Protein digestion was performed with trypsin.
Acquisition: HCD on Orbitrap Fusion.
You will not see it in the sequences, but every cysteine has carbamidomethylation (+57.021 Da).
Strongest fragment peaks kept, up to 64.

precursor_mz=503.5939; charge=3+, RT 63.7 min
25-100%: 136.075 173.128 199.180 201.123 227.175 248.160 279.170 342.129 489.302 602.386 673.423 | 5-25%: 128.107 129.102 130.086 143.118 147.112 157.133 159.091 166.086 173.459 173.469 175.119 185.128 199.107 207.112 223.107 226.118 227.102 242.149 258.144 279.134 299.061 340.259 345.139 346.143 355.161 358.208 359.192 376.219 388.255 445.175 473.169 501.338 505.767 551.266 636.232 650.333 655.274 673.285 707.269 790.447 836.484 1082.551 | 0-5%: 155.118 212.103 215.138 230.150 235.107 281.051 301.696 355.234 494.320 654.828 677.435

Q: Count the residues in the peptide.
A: Its length is 13 residues.

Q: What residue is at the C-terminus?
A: K = lysine.

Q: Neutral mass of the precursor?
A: Using (m/z − 1.00728) × 3, the mass is 1507.760 Da.

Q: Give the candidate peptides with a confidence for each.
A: VTPEDMYALIQTK [firm]

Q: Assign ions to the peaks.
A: 147.112 y(1), 248.160 y(2), 376.219 y(3), 489.302 y(4), 602.386 y(5), 301.696 y(5)++, 673.423 y(6), 836.484 y(7), 1082.551 y(9), 654.828 y(11)++, 201.123 b(2), 673.285 b(6), 129.102 y(1)-H2O, 130.086 y(1)-NH3, 230.150 y(2)-H2O, 358.208 y(3)-H2O, 359.192 y(3)-NH3, 655.274 b(6)-H2O, 173.128 a(2), 157.133 internal AL-CO, 185.128 internal AL, 199.107 internal TP, 199.180 internal LI-CO, 207.112 internal YA-CO, 227.102 internal PE, 227.175 internal LI, 235.107 internal YA, 242.149 internal IQ, 342.129 internal PED, 355.234 internal LIQ, 473.169 internal PEDM, 636.232 internal PEDMY, 707.269 internal PEDMYA, 136.075 Imm-Y

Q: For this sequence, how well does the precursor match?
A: By calculation the m/z is 503.5937, which means an error of +0.4 ppm.

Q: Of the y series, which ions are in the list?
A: y1, y2, y3, y4, y5, y6, y7, y9 and y11.

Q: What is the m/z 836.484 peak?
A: The ion observed at m/z 836.484 is y(7). It represents the last 7 residues (YALIQTK), charge 1+.